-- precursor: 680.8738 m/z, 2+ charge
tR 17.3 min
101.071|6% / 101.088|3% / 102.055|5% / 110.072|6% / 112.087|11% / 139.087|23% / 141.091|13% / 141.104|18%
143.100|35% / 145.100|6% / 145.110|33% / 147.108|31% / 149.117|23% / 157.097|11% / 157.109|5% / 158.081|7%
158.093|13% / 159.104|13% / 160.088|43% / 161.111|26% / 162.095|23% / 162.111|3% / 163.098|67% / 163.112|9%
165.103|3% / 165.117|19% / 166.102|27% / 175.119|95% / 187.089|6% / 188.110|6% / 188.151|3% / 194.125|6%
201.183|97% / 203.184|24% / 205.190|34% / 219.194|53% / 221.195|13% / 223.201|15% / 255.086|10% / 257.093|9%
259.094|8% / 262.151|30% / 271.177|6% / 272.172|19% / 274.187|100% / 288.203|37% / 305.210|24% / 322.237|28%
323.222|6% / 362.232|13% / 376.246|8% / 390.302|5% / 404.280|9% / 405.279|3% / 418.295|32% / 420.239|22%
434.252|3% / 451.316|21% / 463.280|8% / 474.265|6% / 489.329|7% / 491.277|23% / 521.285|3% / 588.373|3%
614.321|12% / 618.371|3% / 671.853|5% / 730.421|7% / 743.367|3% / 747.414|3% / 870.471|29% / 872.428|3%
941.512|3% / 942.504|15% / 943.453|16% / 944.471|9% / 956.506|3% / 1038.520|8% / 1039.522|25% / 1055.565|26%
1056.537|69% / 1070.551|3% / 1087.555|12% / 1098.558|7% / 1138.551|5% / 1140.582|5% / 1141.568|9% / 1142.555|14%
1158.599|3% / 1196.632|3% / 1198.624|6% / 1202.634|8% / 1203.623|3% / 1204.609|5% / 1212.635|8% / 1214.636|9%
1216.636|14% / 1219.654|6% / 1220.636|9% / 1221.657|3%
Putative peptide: [iTRAQ8plex]-LAEEGPADVR
Confidence in the match: very strong, 98%
Intensity explained: 21%
Cleavages seen: 6 of 9
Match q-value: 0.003
Measured neutral mass: 1359.733 Da
Residues the ladder does not order: G5-D8
Peaks accounted for: 274.187 y2, 175.119 y1, 418.295 b1, 305.210 intact tag, 943.453 y9, 158.093 y1-NH3, 614.321 y6, 1087.555 b8, 112.087 immonium R-NH3, 489.329 b2, 390.302 a1, 102.055 immonium E, 157.109 y1-H2O, 872.428 y8, 618.371 b3, 747.414 b4, 743.367 y7

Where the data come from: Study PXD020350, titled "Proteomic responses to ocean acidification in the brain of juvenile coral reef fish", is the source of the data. Material from Acanthochromis polyacanthus was analysed. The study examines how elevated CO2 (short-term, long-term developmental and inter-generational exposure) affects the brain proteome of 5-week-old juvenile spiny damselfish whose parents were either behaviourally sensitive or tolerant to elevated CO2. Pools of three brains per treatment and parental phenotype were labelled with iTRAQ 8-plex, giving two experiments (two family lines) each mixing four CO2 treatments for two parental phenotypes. Sample details: material: whole brain; time: juvenile, 5 weeks old; extract: protein, tryptic peptides, SCX fractionated; mixed channels: control and elevated CO2 (short-term, long-term, inter-generational) for sensitive and tolerant parental phenotypes. The protease here was trypsin. The spectra were recorded on Q Exactive HF.